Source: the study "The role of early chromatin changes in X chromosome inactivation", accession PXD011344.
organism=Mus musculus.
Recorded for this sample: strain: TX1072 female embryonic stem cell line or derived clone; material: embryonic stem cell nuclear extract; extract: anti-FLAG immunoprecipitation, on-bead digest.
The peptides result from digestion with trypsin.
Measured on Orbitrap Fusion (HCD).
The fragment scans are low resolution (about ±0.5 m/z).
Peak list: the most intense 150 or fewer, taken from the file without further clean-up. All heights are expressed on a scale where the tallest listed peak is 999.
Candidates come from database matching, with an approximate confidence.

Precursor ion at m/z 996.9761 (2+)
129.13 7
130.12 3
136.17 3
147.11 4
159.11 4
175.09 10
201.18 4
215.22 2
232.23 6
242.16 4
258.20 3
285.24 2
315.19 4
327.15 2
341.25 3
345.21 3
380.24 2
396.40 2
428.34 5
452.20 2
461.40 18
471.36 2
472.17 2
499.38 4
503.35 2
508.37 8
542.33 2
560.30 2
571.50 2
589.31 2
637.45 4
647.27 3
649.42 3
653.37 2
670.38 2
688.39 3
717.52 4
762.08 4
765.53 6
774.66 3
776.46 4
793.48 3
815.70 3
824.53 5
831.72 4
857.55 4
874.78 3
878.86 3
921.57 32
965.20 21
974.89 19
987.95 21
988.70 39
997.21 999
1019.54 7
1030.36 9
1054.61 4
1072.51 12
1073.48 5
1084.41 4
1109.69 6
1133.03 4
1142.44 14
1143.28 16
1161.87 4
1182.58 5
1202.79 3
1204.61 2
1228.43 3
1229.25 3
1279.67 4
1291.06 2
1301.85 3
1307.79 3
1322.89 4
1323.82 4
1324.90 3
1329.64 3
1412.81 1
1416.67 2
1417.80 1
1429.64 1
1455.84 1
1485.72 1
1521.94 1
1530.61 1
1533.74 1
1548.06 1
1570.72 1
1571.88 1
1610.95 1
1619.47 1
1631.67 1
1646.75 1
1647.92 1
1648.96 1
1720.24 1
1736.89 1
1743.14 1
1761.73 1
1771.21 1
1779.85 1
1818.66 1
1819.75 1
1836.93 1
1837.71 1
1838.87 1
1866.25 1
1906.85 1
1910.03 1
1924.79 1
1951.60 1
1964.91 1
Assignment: TGSSLNSFYDQREYIGR
Estimated confidence: 0.99
Close rivals: none in contention
PTMs: none
Monoisotopic mass: 1991.9337 Da
Error: +2.0 ppm
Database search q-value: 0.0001
Protein's organism: Mus musculus
Neutral mass: 1991.938 Da
Stretches of unproven order: T1-G2, S4-L5, F8-D10
Fragment matches:
136.17 Imm-Y
159.11 b2
175.09 y1
215.22 y2-NH3
232.23 y2
315.19 b4-H2O
327.15 y3-H2O
345.21 y3
428.34 b5-H2O
508.37 y4
542.33 b6-H2O
560.30 b6
637.45 y5
647.27 b7
717.52 y11²⁺
765.53 y12-H2O²⁺
774.66 y12²⁺
793.48 y6
874.78 y14²⁺
921.57 y7
987.95 precursor-H2O²⁺
1019.54 y8-NH3
1054.61 b10-H2O
1072.51 b10
1073.48 b10 13C
1329.64 y10-NH3
1416.67 y11-NH3
1417.80 y11-NH3 13C
1485.72 b13